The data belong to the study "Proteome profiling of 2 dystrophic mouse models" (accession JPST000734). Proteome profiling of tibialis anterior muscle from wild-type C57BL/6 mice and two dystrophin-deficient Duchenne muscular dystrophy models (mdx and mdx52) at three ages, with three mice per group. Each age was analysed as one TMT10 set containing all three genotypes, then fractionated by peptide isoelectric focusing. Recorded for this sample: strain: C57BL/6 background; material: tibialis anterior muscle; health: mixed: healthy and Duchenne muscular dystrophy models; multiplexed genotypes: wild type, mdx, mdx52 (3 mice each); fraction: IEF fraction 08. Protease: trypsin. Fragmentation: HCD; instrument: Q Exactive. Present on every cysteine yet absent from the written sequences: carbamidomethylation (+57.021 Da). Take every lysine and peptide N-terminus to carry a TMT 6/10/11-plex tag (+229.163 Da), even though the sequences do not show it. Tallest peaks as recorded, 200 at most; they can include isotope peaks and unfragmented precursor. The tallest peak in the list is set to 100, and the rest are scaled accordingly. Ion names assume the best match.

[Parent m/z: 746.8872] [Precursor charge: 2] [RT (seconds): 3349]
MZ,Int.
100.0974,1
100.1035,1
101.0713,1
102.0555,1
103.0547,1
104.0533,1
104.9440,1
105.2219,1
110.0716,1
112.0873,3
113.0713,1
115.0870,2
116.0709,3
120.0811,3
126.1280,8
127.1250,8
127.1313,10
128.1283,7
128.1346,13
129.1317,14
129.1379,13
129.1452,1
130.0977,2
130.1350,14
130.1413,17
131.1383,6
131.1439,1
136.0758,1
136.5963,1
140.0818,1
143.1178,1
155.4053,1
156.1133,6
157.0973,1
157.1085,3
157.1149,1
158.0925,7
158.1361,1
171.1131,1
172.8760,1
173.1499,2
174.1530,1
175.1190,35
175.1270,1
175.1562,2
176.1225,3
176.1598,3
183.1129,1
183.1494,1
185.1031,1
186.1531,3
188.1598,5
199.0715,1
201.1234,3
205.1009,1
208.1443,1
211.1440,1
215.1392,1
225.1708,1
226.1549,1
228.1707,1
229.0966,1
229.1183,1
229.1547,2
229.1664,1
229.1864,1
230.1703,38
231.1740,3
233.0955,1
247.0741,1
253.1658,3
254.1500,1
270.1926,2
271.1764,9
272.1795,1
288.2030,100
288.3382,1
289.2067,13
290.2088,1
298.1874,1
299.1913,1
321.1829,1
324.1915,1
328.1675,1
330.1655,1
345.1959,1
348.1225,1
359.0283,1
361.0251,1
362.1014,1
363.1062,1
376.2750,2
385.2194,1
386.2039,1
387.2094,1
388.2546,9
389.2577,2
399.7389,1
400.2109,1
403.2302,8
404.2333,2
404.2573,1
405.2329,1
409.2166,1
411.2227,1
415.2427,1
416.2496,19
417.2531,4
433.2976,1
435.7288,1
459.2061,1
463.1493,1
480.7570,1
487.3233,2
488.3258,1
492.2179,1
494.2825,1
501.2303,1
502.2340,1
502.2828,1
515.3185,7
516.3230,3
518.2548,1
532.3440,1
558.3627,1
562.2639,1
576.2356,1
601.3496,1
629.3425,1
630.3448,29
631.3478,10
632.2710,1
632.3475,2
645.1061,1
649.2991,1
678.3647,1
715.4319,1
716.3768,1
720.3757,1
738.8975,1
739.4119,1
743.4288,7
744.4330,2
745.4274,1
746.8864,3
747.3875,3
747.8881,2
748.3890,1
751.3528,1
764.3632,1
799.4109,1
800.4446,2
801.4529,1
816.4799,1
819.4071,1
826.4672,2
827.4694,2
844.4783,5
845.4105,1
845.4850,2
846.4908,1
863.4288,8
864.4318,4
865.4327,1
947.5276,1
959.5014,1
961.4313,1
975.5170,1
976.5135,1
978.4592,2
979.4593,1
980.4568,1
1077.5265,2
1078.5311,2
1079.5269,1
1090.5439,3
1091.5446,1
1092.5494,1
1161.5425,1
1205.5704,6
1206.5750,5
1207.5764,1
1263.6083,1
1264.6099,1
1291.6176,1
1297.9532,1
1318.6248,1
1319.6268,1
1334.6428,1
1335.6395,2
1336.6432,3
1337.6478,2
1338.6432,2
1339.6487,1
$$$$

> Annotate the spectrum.
175.12 -> y1, 288.20 -> y2, 403.23 -> y3, 518.25 -> y4, 649.30 -> y5, 863.43 -> y7, 978.46 -> y8, 1077.53 -> y9, 416.25 -> b1, 515.32 -> b2, 630.34 -> b3, 743.43 -> b4, 844.48 -> b5, 975.52 -> b6, 1090.54 -> b7, 1205.57 -> b8, 157.11 -> y1-H2O, 158.09 -> y1-NH3, 270.19 -> y2-H2O, 271.18 -> y2-NH3, 385.22 -> y3-H2O, 386.20 -> y3-NH3, 501.23 -> y4-NH3, 632.27 -> y5-NH3, 845.41 -> y7-H2O, 961.43 -> y8-NH3, 826.47 -> b5-H2O, 388.25 -> a1, 487.32 -> a2, 715.43 -> a4, 816.48 -> a5, 947.53 -> a6, 746.89 -> prec²⁺, 201.12 -> internal-DL-CO, 205.10 -> internal-TM-CO, 215.14 -> internal-LT, 229.12 -> internal-DL, 233.10 -> internal-TM, 247.07 -> internal-MD, 330.17 -> internal-DLT, 348.12 -> internal-TMD, 362.10 -> internal-MDD, 463.15 -> internal-TMDD, 104.05 -> immonium M, 112.09 -> immonium R-NH3, 230.17 -> cleaved tag, 126.13 -> reporter, 127.13 -> reporter, 127.13 -> reporter, 128.13 -> reporter, 128.13 -> reporter, 129.13 -> reporter, 129.14 -> reporter, 129.15 -> reporter, 130.14 -> reporter, 130.14 -> reporter, 131.14 -> reporter, 131.14 -> reporter, 176.12 -> y1+i, 231.17 -> cleaved tag+i, 272.18 -> y2-NH3+i, 289.21 -> y2+i, 290.21 -> y2+2i, 363.11 -> internal-MDD+i, 387.21 -> y3-NH3+i, 389.26 -> a1+i, 404.23 -> y3+i, 405.23 -> y3+2i, 417.25 -> b1+i, 488.33 -> a2+i, 516.32 -> b2+i, 631.35 -> b3+i, 632.35 -> b3+2i, 744.43 -> b4+i, 747.39 -> prec²⁺+i, 747.89 -> prec²⁺+2i, 748.39 -> prec²⁺+3i, 827.47 -> b5-H2O+i, 845.49 -> b5+i, 846.49 -> b5+2i, 864.43 -> y7+i, 865.43 -> y7+2i, 976.51 -> b6+i, 979.46 -> y8+i, 980.46 -> y8+2i, 1078.53 -> y9+i, 1079.53 -> y9+2i, 1091.54 -> b7+i, 1092.55 -> b7+2i, 1206.58 -> b8+i, 1207.58 -> b8+2i

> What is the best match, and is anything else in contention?
WVDLTMDDIR
Posterior probability: 0.99

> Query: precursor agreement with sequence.
m/z calculated: 746.8870. Resulting error: +0.3 ppm.

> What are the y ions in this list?
y1, y2, y3, y4, y5, y7, y8 and y9.

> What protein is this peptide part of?
Phosphatidylinositol transfer protein alpha isoform (Pitpna, P53810), residues 236 to 245.

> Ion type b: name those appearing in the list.
b1, b2, b3, b4, b5, b6, b7 and b8.